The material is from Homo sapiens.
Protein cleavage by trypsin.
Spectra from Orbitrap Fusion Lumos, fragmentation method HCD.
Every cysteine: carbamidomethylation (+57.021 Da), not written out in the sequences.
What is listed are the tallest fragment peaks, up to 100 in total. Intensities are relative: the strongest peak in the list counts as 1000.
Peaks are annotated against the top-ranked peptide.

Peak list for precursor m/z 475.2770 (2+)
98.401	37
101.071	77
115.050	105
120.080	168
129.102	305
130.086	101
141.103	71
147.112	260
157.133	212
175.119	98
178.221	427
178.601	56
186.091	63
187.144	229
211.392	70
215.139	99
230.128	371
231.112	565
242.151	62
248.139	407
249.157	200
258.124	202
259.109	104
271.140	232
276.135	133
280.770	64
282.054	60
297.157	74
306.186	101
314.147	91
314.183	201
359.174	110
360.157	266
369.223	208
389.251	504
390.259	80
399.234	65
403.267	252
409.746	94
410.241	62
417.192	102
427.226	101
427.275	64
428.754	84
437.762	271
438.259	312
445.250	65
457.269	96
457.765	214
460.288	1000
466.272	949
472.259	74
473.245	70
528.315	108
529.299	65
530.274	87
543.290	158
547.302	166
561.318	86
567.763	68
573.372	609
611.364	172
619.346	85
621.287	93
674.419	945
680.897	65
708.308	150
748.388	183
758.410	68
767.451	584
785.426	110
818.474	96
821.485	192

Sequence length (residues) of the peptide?
The peptide is 7 residues long.

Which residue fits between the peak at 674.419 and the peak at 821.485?
A gap of 147.066 fits phenylalanine (F), residue mass 147.068.

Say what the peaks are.
460.288 is y3 | 466.272 is precursor-18^2 | 674.419 is y5 | 573.372 is y4 | 389.251 is y2 | 248.139 is a2 | 129.102 is y1-18 | 360.157 is b3-17 | 147.112 is y1 | 187.144 is int TL-28 | 258.124 is b2-18 | 314.183 is int AK[+114.0429] | 821.485 is y6 | 120.080 is immonium F | 543.290 is b5-18 | 276.135 is b2 | 359.174 is b3-18 | 785.426 is b6-18 | 528.315 is int TLAK[+114.0429] | 259.109 is b2-17 | 130.086 is y1-17 | 215.139 is int TL | 101.071 is a1 | 472.259 is b4-18

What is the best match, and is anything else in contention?
QFTLAK[+114.0429]K (99%)

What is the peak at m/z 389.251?
You are looking at y2 at m/z 389.251, which corresponds to the last 2 residues (KK), charge 1+.

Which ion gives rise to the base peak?
The signal at m/z 460.288 corresponds to y3, namely the last 3 residues (AKK), charge 1+.